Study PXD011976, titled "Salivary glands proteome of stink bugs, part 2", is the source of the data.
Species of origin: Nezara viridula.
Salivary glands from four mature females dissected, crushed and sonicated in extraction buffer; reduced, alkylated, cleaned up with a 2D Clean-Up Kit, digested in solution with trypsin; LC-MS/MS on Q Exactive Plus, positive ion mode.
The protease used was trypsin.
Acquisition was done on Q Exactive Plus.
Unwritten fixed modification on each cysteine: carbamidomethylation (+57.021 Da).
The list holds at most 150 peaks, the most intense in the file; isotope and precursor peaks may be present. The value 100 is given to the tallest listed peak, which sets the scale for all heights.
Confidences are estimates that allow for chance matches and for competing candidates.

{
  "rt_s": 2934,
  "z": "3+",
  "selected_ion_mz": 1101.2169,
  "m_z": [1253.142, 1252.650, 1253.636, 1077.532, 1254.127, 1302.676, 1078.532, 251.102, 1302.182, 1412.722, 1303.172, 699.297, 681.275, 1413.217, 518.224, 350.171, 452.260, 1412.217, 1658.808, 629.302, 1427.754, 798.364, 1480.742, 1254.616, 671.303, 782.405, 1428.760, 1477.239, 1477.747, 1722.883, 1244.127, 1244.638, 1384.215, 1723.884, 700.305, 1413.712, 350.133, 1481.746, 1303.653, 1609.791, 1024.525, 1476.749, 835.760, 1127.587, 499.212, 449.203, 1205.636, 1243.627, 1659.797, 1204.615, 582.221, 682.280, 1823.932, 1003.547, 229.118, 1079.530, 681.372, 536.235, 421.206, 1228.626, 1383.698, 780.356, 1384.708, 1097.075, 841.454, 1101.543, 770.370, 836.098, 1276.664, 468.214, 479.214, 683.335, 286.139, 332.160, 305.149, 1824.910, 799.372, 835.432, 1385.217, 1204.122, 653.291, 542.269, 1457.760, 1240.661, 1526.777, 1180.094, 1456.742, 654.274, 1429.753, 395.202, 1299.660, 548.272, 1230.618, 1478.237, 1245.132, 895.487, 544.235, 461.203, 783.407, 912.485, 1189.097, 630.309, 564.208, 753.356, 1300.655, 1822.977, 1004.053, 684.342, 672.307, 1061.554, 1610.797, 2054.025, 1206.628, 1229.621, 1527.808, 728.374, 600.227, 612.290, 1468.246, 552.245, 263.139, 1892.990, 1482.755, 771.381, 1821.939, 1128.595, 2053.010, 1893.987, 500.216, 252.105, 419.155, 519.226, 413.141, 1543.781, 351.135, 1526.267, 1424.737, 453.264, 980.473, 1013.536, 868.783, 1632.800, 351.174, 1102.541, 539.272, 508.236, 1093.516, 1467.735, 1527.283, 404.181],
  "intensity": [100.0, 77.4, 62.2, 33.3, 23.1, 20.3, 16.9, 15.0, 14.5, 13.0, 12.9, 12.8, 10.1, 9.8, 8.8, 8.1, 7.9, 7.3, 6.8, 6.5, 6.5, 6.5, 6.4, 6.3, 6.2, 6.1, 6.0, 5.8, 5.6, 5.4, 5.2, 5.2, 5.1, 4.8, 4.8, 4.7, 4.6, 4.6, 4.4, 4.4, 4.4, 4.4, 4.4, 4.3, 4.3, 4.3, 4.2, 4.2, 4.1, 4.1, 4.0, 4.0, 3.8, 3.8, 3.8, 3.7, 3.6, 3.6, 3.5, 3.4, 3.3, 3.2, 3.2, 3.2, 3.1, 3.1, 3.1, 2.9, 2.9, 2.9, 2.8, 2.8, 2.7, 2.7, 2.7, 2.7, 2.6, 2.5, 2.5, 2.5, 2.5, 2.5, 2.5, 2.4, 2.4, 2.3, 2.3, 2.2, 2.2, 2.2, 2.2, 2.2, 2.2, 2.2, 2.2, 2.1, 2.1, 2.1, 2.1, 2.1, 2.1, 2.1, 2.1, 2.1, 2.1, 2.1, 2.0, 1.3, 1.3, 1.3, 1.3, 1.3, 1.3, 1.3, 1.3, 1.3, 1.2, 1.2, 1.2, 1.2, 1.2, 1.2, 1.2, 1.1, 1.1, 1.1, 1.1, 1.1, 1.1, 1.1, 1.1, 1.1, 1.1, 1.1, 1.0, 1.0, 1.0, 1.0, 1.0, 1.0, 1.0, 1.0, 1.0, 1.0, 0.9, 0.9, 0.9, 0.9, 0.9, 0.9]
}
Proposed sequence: SYVEGYVPSQADLAVLEGFAKPPSDQTPHAK
Certainty: 99%
Modified residues: none; Elemental formula: C149H225N37O48; Theoretical neutral mass: 3300.6303 Da; Matched intensity: 77%; Bonds covered: 19 of 30; Residues whose order the peaks leave open: S1-Y2, S9-D12, G18-F19, P23-D25, Q26-T27, P28-K31
Annotated peaks: int(VE) (229.118), b2 (251.102), b2 isotope (252.105), int(YV) (263.139), int(VEG) (286.139), b3-H2O (332.160), int(EGY) (350.133), b3 (350.171), int(EGY) isotope (351.135), b3 isotope (351.174), int(YVEG) (449.203), y4 (452.260), y4 isotope (453.264), b4-H2O (461.203), b4 (479.214), int(PSQAD) (499.212), int(PSQAD) isotope (500.216), b5-H2O (518.224), b5-H2O isotope (519.226), b5 (536.235), y10++ (539.272), a6 (671.303), a6 isotope (672.307), b6-H2O (681.275), y6 (681.372), b6-H2O isotope (682.280), b6 (699.297), b6 isotope (700.305), a7 (770.370), b7-H2O (780.356), b7 (798.364), b7 isotope (799.372), y9 (980.473), y19++ (1003.547), y19++ isotope (1004.053), y10 (1077.532), y10 isotope (1078.532), y10 2nd isotope (1079.530), y23++ (1204.122), y23++ isotope (1204.615), y11 (1205.636), y24-H2O++ (1243.627), y24-H2O++ isotope (1244.127), y24-H2O++ 2nd isotope (1244.638), y24-H2O++ 3rd isotope (1245.132), y24++ (1252.650), y24++ isotope (1253.142), y24++ 2nd isotope (1253.636), y24++ 3rd isotope (1254.127), y12 (1276.664), y25++ (1302.182), y25++ isotope (1302.676), y25++ 2nd isotope (1303.172), y26++ (1383.698), y27++ (1412.217), y27++ isotope (1412.722), y27++ 2nd isotope (1413.217), y27++ 3rd isotope (1413.712), y28-H2O++ (1467.735), y28-H2O++ isotope (1468.246), y28++ (1476.749), y28++ isotope (1477.239), y28++ 2nd isotope (1477.747), y28++ 3rd isotope (1478.237), y14 (1480.742), y14 isotope (1481.746), y14 2nd isotope (1482.755), y29++ (1526.267), y29++ isotope (1526.777), y29++ 2nd isotope (1527.283), y15 (1609.791), y15 isotope (1610.797), y16 (1722.883), y16 isotope (1723.884), y17 (1821.939), y18 (1892.990), y18 isotope (1893.987)